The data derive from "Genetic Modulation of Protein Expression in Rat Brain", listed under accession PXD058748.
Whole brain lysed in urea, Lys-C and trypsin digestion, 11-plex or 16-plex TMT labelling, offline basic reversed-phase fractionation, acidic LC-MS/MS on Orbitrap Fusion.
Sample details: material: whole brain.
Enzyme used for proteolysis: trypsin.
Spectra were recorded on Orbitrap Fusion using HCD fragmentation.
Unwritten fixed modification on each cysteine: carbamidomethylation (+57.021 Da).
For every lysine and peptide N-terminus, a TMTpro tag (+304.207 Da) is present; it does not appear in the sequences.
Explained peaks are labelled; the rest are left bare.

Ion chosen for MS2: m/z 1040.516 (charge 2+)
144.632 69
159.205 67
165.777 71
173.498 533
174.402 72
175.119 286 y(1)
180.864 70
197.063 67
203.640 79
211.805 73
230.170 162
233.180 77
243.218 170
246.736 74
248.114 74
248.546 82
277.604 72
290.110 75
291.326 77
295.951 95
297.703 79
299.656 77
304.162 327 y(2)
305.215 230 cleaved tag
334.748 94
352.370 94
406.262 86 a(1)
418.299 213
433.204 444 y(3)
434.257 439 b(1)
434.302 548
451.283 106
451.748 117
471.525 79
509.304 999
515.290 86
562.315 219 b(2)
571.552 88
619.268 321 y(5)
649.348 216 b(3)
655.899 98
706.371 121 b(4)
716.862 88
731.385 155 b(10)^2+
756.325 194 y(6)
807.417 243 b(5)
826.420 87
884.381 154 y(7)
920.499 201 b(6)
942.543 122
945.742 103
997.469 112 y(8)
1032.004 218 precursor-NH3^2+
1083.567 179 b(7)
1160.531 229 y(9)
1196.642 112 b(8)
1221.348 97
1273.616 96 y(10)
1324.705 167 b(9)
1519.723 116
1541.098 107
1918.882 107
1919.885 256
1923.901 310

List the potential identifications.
{"EQSGTIYLQHADEER": "99%"}

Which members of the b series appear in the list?
b1, b2, b3, b4, b5, b6, b7, b8, b9 and b10.

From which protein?
Nuclear pore glycoprotein p62 (Nup62, P17955), residues 419 to 433.

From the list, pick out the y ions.
y1, y2, y3, y5, y6, y7, y8, y9 and y10.

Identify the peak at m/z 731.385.
mz=731.385; ion=b(10)^2+; description=the first 10 residues (EQSGTIYLQH), charge 2+